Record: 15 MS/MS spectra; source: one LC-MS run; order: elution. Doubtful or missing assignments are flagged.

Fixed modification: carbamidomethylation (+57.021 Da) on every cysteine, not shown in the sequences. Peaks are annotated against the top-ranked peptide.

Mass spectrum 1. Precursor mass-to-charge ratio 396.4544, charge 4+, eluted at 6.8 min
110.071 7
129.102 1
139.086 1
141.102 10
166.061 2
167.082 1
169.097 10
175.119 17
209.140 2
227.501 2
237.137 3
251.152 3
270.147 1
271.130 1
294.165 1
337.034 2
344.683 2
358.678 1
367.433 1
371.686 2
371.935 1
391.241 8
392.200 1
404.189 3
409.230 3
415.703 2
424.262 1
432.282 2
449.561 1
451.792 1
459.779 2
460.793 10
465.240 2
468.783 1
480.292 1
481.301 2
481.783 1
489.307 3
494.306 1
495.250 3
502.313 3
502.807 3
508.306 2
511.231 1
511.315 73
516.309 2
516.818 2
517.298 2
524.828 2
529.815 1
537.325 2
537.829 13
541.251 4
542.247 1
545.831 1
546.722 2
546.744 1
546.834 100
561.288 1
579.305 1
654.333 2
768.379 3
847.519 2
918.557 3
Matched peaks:
- y1, 175.12
- imm H, 110.07
- y4, 541.25
- y12^3, 495.25
- b2, 237.14
- y3, 404.19
- y6, 768.38
- b8^2, 465.24
- y12^4, 371.69
- y5, 654.33
- a2, 209.14
- precursor-NH3^4, 392.20
- y12^4+i, 371.94
- y4^2, 271.13
- y11^3, 449.56
Suggested sequence: VHRPSTHNLHNDR, 0.90
Calculated mass: 1581.7873 Da; Taxon: Bos taurus

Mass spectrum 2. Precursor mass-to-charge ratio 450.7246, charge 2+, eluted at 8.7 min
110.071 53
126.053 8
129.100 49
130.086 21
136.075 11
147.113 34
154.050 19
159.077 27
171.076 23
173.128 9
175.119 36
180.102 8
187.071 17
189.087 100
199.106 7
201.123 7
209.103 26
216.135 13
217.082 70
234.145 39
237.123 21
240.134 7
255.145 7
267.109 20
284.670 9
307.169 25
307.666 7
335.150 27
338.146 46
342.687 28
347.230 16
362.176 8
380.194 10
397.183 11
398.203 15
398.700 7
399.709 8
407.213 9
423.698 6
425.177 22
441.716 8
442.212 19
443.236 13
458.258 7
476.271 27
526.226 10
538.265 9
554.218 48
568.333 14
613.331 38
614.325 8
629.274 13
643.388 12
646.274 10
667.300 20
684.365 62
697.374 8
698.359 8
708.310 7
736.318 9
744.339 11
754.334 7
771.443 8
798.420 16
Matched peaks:
- y1, 175.12
- precursor-NH3^2, 442.21
- b6, 629.27
- y5, 443.24
- y7, 744.34
- precursor-H2O^2, 441.72
- b7-H2O, 708.31
- y2-NH3, 255.15
Suggested sequence: RWDGGGPR, 0.85
Calculated mass: 899.4362 Da; Taxon: Bos taurus

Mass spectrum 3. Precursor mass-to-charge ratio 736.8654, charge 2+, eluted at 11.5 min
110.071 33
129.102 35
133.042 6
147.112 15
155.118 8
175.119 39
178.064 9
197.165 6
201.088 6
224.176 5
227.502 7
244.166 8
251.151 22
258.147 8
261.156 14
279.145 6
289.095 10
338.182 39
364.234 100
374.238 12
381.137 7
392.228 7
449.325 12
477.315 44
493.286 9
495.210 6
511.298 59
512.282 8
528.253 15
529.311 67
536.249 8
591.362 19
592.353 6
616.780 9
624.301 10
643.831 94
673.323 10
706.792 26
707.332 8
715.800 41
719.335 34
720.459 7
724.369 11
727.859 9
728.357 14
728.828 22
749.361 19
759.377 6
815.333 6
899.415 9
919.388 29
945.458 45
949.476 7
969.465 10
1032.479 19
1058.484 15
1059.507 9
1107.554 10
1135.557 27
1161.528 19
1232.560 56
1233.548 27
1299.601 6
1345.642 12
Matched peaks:
- y12^2, 643.83
- y1, 175.12
- y2, 338.18
- b12, 1135.56
- y7, 749.36
- b5, 528.25
- precursor-NH3^2, 728.36
- b7, 724.37
- a12, 1107.55
- precursor-H2O^2, 727.86
- b10, 949.48
Suggested sequence: ADANRPVPAGGEYR, 0.90
Calculated mass: 1471.7168 Da

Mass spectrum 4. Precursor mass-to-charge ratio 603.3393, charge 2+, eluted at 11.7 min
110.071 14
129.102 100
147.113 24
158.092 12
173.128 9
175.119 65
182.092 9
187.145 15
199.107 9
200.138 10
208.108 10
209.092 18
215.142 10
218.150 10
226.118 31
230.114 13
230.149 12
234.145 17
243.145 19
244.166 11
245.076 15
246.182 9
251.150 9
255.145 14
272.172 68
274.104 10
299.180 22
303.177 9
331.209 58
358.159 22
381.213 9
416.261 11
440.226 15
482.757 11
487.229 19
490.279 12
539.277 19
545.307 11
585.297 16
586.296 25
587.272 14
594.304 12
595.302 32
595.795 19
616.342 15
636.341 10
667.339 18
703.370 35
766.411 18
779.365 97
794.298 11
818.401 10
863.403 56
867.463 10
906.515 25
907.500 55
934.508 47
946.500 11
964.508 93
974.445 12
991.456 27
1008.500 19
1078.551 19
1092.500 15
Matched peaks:
- y2, 272.17
- y1, 175.12
- y9, 907.50
- b10, 934.51
- a10, 906.52
- b3, 299.18
- y2-NH3, 255.15
- y1-NH3, 158.09
Suggested sequence: AARPAPLGAEPR, 0.90
Calculated mass: 1204.6677 Da; Taxon: Bos taurus
Looks chimeric with: KNPTVQGTFSK [z=2] - y1 147.11, y2 234.15, b2 243.15, y3 381.21, y6 667.34, y7 766.41, y9 964.51, y10 1078.55

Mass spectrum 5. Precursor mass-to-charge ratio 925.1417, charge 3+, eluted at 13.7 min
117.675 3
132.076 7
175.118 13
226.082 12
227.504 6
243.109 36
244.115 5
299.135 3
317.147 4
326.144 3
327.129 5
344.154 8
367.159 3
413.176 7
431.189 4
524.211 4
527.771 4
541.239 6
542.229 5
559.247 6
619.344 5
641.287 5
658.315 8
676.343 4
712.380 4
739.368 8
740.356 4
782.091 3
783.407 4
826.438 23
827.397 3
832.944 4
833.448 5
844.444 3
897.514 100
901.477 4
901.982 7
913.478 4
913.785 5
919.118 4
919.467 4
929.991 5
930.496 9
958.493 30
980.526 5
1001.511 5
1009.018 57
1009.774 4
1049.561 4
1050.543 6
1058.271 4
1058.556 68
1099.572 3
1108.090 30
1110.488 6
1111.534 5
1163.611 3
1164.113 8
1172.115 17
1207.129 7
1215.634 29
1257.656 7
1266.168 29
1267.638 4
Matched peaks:
- y19^2, 1058.56
- y18^2, 1009.02
- b2, 243.11
- y17^2, 958.49
- y20^2, 1108.09
- y23^2, 1266.17
- y22^2, 1215.63
- y21^2, 1172.12
- y1, 175.12
- b2-NH3, 226.08
- y16^2+i, 930.50
- b7-H2O, 739.37
- b3, 344.15
- b6, 658.32
- y21-NH3^2+i, 1164.11
- y23-NH3^2, 1257.66
- y15^2+i, 901.98
- b4-H2O, 413.18
- y22-NH3^2, 1207.13
- b5, 559.25
- b5-H2O, 541.24
- b3-NH3, 327.13
- y8, 980.53
- y10^2, 619.34
- b6-NH3, 641.29
- y14^2+i, 833.45
- b2+i, 244.12
- y16^2, 929.99
- y14^2, 832.94
- y13^2, 783.41
- precursor-NH3^3, 919.47
- b7-NH3, 740.36
- int. QTS, 317.15
- b4, 431.19
- y19-H2O^2, 1049.56
- y15^2, 901.48
- y21-NH3^2, 1163.61
- b3-H2O, 326.14
- int. QTS-H2O, 299.14
- y23^3, 844.44
- y20-NH3^2, 1099.57
Suggested sequence: NQTSQVVTGGHVQAETRPQTQTHIR, 0.99
Calculated mass: 2772.4016 Da; Taxon: Bos taurus

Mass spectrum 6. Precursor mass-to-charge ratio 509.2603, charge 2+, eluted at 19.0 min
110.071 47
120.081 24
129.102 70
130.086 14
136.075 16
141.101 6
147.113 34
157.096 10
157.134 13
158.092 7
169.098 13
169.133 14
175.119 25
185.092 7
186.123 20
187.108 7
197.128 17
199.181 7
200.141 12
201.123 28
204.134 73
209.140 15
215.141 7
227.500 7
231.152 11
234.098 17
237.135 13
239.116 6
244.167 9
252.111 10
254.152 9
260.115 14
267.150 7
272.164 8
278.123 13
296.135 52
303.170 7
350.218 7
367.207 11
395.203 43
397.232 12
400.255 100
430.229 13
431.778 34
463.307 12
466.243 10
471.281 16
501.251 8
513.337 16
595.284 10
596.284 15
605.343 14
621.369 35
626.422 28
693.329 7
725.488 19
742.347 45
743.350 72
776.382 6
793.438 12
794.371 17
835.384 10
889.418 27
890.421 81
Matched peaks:
- y5, 742.35
- y6, 889.42
- y1, 175.12
- imm F, 120.08
- imm Y, 136.08
- y4, 595.28
- y3, 466.24
- y1-NH3, 158.09
Suggested sequence: KFFEQYR, 0.90
Calculated mass: 1016.5080 Da; Taxon: Bos taurus

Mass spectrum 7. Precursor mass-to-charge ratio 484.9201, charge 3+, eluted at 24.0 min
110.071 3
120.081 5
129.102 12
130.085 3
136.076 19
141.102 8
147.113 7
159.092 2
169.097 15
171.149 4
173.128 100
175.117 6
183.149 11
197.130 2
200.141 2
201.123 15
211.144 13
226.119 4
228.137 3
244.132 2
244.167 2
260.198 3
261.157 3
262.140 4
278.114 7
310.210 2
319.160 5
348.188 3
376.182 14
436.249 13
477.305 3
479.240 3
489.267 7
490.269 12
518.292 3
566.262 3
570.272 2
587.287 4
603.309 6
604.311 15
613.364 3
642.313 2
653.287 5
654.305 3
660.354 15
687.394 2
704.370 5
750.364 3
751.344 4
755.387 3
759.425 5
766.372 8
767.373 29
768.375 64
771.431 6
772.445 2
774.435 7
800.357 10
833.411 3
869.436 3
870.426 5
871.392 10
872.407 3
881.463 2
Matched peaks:
- b5-NH3, 603.31
- y1, 175.12
- imm F, 120.08
- y5, 704.37
- y4, 518.29
- y6, 833.41
- y10-NH3^2, 654.31
- precursor-NH3^3, 479.24
- imm W, 159.09
Suggested sequence: KFTDKEWETIR, 0.90
Calculated mass: 1451.7409 Da; Taxon: Bos taurus

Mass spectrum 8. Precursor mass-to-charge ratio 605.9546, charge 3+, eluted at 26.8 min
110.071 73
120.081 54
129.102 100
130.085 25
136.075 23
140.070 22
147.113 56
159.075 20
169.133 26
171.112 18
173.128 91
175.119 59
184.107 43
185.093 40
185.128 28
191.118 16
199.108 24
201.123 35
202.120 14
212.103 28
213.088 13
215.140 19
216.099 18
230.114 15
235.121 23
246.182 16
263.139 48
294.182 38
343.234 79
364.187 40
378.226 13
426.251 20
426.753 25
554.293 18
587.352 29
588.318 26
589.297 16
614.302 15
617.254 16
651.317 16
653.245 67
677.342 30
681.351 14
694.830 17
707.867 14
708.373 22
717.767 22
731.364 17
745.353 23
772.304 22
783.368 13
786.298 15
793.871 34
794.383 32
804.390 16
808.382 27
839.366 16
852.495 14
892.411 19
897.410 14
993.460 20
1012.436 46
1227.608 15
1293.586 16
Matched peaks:
- y1-H2O, 129.10
- y1, 147.11
- imm F, 120.08
- y2, 294.18
- y13^2, 793.87
- b2-H2O, 212.10
- y1-NH3, 130.09
- y12^2, 745.35
- imm Y, 136.08
- y4, 554.29
- y11^2, 694.83
- y10^2, 651.32
- y6, 804.39
- b2, 230.11
- a2, 202.12
- b2-NH3, 213.09
Suggested sequence: QTPTSPERDYSPYFK, 0.99
Calculated mass: 1814.8475 Da; Taxon: Bos taurus

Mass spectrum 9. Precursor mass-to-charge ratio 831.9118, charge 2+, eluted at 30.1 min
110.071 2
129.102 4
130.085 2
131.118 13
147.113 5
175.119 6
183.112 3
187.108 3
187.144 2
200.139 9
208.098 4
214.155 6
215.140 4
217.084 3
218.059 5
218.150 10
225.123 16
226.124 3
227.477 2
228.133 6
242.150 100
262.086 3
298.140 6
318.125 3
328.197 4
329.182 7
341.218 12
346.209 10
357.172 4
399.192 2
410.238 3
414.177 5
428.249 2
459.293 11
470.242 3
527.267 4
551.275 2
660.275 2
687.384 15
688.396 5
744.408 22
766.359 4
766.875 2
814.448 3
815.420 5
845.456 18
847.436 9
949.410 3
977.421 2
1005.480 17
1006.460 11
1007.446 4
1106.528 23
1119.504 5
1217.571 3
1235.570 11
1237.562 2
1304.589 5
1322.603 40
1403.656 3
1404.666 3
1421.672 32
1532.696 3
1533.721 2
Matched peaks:
- b2, 242.15
- y12, 1322.60
- y13, 1421.67
- y10, 1106.53
- y7, 744.41
- y8, 845.46
- y9, 1005.48
- b2-NH3, 225.12
- y6, 687.38
- b3, 341.22
- y11, 1235.57
- y4, 459.29
- y2, 218.15
- y3, 346.21
- y2-H2O, 200.14
- y3-NH3, 329.18
- int. QV, 228.13
- a2, 214.16
- y12-H2O, 1304.59
- y1, 147.11
- y3-H2O, 328.20
- y1-H2O, 129.10
- y14-H2O^2, 766.36
- int. VS, 187.11
- y13-H2O+i, 1404.67
- b4-H2O, 410.24
- int. PMLQ, 470.24
- y11-H2O, 1217.57
- int. TC, 262.09
- y14-NH3, 1532.70
- y13-H2O, 1403.66
- b4, 428.25
- y1-NH3, 130.09
Suggested sequence: IQVSETCTGPMLQAK, 0.99
Calculated mass: 1661.8117 Da; Taxon: Bos taurus

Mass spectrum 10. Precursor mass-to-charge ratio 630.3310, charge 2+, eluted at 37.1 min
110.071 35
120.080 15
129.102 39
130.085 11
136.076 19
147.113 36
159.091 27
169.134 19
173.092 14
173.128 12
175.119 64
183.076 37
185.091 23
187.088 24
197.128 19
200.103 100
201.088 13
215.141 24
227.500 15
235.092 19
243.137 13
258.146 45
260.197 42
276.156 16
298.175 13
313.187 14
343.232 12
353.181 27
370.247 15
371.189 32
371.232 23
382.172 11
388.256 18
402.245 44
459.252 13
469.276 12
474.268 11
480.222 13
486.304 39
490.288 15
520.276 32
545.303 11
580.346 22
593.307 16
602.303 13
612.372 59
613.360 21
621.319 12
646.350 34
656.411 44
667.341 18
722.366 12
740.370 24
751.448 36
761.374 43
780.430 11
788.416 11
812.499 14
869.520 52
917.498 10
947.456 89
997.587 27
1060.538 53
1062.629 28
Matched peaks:
- y2-H2O, 258.15
- y1-H2O, 129.10
- b2-H2O, 183.08
- y1, 147.11
- imm H, 110.07
- y4, 520.28
- b7, 740.37
- y5, 667.34
- y2, 276.16
- b6, 593.31
- imm F, 120.08
- a2, 173.09
- b2, 201.09
- b5, 480.22
- y7^2, 459.25
- precursor-H2O^2, 621.32
- b7-H2O, 722.37
- y1-NH3, 130.09
- y6, 780.43
- y7, 917.50
Suggested sequence: EAAAHLFPFEK, 0.90
Calculated mass: 1258.6346 Da; Taxon: Bos taurus

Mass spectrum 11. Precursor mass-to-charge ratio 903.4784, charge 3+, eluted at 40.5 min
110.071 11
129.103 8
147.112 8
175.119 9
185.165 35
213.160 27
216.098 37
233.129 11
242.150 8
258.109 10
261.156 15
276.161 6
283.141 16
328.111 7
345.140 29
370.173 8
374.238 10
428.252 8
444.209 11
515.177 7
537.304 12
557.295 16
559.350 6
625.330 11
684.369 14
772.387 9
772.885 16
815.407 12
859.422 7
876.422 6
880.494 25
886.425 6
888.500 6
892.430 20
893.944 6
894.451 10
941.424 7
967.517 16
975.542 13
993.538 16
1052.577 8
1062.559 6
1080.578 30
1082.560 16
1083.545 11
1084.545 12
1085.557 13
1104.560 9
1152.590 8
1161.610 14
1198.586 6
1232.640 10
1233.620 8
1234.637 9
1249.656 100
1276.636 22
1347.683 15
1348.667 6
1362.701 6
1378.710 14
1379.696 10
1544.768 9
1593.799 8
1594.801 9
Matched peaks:
- b10, 1080.58
- b9, 993.54
- y11, 1161.61
- y9, 975.54
- y18^2+i, 894.45
- b12, 1234.64
- y1, 175.12
- y10, 1104.56
- b2, 242.15
- a10, 1052.58
- b10-H2O, 1062.56
- b13, 1362.70
- y5, 559.35
- y8, 888.50
- y18^2, 893.94
- y2, 276.16
Suggested sequence: LQLDRPQAASPGQANGESSLEVLATR, 0.90
Calculated mass: 2707.3889 Da; Taxon: Bos taurus
Looks chimeric with: IVSQEPANSPVFYLNK [z=2] - y1 147.11, b2 213.16, y2 261.16, y3 374.24, y5 684.37, y8 967.52, y10 1152.59, y11 1249.66

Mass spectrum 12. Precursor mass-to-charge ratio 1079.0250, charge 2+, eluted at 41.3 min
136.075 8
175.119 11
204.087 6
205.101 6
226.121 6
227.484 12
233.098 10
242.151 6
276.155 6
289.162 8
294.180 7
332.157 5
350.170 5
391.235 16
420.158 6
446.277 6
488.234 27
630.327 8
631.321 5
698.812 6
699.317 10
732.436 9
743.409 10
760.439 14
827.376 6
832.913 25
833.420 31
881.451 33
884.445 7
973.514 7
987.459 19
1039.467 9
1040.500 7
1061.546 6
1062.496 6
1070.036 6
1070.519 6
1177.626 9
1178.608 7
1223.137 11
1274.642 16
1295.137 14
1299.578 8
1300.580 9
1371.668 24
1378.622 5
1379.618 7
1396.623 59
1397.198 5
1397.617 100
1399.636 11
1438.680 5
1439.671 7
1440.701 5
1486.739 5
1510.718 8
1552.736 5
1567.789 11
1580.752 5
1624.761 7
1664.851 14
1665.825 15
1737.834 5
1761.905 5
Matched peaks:
- y17^2, 881.45
- y16^2+i, 833.42
- y4, 488.23
- y16^2, 832.91
- y13, 1371.67
- y9, 987.46
- int. PPPV, 391.24
- y16, 1664.85
- y15, 1567.79
- b2, 233.10
- imm Y, 136.08
- int. PPV, 294.18
- y2, 276.16
- precursor-H2O^2, 1070.04
- precursor-NH3^2, 1070.52
- a2, 205.10
- y17, 1761.91
Suggested sequence: TMYPPPVPSTVPLSSDPDEK, 0.90
Calculated mass: 2156.0347 Da; Taxon: Bos taurus

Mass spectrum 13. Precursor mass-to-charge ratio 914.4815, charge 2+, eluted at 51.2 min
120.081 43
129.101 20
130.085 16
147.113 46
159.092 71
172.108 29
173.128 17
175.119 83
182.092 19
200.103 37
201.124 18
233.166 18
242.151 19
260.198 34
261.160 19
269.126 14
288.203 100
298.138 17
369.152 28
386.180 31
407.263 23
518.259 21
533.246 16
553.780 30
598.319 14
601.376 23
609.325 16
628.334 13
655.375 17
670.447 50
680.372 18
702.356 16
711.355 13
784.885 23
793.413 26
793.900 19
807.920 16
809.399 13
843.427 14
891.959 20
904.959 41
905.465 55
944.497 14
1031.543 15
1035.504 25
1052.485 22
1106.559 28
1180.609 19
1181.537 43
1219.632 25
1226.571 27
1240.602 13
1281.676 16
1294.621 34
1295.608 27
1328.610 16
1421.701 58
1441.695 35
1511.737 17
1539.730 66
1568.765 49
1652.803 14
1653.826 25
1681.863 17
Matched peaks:
- b13, 1421.70
- precursor-H2O^2, 905.47
- b14, 1568.77
- y1, 147.11
- imm F, 120.08
- y2, 260.20
- b10^2, 553.78
- b10, 1106.56
- b9, 1035.50
- b11, 1219.63
- b14^2, 784.89
- y3, 407.26
- b9^2, 518.26
- y1-H2O, 129.10
- y14^2, 793.90
- b2, 242.15
- b6, 680.37
- b15, 1681.86
- b13-H2O^2, 702.36
- y1-NH3, 130.09
- y5, 609.33
- b13^2, 711.36
Suggested sequence: IQARPNPEEALSDFLK, 0.99
Calculated mass: 1826.9527 Da; Taxon: Bos taurus
Looks chimeric with: QAWFIENEEQEYIK [z=2] - b2 200.10, b3 386.18, b4 533.25, y6 809.40, y8 1052.49

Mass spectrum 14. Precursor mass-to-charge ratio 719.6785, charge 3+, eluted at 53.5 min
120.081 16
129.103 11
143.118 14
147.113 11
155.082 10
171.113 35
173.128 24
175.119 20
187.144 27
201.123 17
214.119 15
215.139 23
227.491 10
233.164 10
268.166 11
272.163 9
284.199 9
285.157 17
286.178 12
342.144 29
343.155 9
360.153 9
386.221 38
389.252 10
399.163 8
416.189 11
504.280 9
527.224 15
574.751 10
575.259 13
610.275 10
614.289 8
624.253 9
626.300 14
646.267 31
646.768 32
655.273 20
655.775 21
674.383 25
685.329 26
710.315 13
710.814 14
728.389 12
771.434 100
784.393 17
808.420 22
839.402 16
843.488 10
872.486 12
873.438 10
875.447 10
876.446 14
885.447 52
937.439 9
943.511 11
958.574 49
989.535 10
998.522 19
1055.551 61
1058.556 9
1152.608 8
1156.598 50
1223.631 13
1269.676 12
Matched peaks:
- y7, 771.43
- y7^2, 386.22
- b3, 342.14
- y6, 674.38
- y1, 175.12
- int. VGQ, 285.16
- b8, 839.40
- b5, 527.22
- b6, 626.30
- y8, 872.49
- int. PGI, 268.17
- y9, 943.51
- y3, 389.25
- y4, 504.28
- y10, 1058.56
- b4, 399.16
Suggested sequence: [Gln->pyro-Glu]-QMVGQVNVEMDATPGIDLTR, 0.99
Calculated mass: 2156.0242 Da; Taxon: Bos taurus
Looks chimeric with: VALTGLTVAEYFR [z=2] - b2 171.11, b3 284.20, y4 614.29, y5 685.33, y6 784.39, y7 885.45, y8 998.52, y9 1055.55, y10 1156.60, y11 1269.68

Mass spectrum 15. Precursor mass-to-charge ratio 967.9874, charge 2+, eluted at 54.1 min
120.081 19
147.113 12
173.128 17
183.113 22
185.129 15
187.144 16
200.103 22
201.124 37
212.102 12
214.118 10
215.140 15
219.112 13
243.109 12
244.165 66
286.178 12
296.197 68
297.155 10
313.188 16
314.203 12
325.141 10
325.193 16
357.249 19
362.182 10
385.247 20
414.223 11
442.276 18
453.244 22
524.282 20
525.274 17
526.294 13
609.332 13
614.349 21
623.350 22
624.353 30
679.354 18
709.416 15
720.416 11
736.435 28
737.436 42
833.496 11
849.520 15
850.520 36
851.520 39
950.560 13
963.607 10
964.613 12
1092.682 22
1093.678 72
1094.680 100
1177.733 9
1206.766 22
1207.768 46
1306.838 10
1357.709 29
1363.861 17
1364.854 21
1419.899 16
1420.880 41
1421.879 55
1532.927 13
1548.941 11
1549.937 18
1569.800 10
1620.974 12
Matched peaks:
- y13, 1357.71
- imm F, 120.08
- y4, 442.28
- y13^2, 679.35
- b2, 219.11
- y15, 1569.80
Suggested sequence: FAFPDPGSEADVFIPAVR, 0.60

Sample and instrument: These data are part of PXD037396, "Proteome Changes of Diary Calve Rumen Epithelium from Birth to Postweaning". Species sampled: Bos taurus. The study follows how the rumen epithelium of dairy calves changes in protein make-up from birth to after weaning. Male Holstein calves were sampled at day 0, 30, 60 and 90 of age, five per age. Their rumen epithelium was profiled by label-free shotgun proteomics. Sample details: strain: Holstein; material: rumen epithelium. Proteins were digested with trypsin. Instrument used: Q Exactive HF. Fragmentation used: HCD.